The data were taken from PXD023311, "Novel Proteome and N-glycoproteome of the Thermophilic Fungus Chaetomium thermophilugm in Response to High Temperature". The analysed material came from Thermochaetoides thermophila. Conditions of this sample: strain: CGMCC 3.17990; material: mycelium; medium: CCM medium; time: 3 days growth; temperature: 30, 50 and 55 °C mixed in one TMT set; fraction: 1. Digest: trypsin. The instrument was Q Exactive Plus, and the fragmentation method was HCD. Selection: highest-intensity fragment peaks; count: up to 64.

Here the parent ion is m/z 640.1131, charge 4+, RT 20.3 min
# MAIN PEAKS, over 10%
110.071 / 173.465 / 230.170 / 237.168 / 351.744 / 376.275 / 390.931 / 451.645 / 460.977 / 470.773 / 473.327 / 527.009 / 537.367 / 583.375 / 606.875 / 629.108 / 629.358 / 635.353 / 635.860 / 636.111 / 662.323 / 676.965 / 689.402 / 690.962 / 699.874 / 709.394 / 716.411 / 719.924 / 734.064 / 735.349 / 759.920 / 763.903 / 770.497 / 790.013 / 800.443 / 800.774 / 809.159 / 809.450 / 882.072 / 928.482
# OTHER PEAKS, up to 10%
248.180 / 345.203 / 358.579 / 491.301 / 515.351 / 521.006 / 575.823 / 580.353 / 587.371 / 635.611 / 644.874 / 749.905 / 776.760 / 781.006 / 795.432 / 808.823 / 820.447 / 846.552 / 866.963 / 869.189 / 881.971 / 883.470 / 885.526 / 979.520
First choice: [+229.1629]-TIRPQDVTEEQLTDGLRK[+229.1629] - 99%
Calculated mass: 2556.4277 Da | Backbone bonds with an ion: 11 of 17 | Protein match: Uncharacterized protein (CTHT_0038060, G0S898) | Species: Chaetomium thermophilum | Measured neutral mass: 2556.423 Da | Residues the ladder does not order: T1-R3, P4-Q5, T13-D14, G15-R17
Ions assigned: 230.170 cleaved tag; 351.744 y4++; 376.275 y1; 470.773 b6++; 515.351 y2-NH3; 580.353 y8++; 583.375 b3-NH3; 635.353 b9++; 635.611 precursor-H2O++++; 635.860 precursor-NH3++++; 636.111 precursor-NH3++++ isotope; 644.874 y9++; 699.874 b10++; 709.394 y10++; 759.920 y11++; 763.903 b11++; 800.443 y12-H2O++; 809.450 y12++; 820.447 b12++; 866.963 y13++; 928.482 b14++; 979.520 y15++